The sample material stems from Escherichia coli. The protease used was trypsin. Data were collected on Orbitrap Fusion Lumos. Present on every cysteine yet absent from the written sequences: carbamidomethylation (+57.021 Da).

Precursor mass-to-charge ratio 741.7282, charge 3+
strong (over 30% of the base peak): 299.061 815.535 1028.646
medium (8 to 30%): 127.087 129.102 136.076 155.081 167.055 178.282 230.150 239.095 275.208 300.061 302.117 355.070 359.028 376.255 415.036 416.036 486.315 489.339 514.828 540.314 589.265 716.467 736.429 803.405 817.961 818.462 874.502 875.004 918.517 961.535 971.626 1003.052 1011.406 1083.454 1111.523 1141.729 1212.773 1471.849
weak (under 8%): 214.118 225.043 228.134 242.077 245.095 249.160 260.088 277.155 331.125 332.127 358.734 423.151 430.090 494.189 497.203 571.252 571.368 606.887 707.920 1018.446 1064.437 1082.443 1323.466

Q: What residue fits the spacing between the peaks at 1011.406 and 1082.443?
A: A difference of 71.037 is observed; it matches alanine (A), residue mass 71.037.

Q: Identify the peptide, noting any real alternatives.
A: GPM[+15.9949]SSLYGSDALGGVVNIITKK [99%]

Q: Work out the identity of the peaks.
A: 1028.65 = y10, 815.54 = y7, 489.34 = y4, 971.63 = y9, 961.54 = y19(2+), 818.46 = y16(2+) iso1, 376.26 = y3, 716.47 = y6, 1141.73 = y11, 736.43 = y15(2+), 136.08 = Y immonium, 817.96 = y16(2+), 875.00 = y17(2+) iso1, 514.83 = y10(2+), 589.27 = b6, 302.12 = b3, 275.21 = y2, 1011.41 = b10, 155.08 = b2, 129.10 = y1-18, 1212.77 = y12, 874.50 = y17(2+), 1471.85 = y15, 127.09 = a2, 230.15 = int(TK), 486.32 = y9(2+), 1083.45 = b11 iso1, 228.13 = int(NI), 423.15 = int(YGSD), 1082.44 = b11, 242.08 = int(GSD-18), 571.25 = b6-18, 260.09 = int(GSD), 249.16 = int(LY-28), 571.37 = y11(2+), 332.13 = int(PM[+15.9949]S), 1018.45 = b11-64, 606.89 = y12(2+), 277.16 = int(LY), 1064.44 = b11-18, 358.73 = y6(2+), 707.92 = y14(2+), 331.13 = int(GSDA), 214.12 = int(VN), 245.10 = int(PM[+15.9949])

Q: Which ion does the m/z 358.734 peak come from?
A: At m/z 358.734 the ion is y6(2+), which denotes the last 6 residues (NIITKK), charge 2+.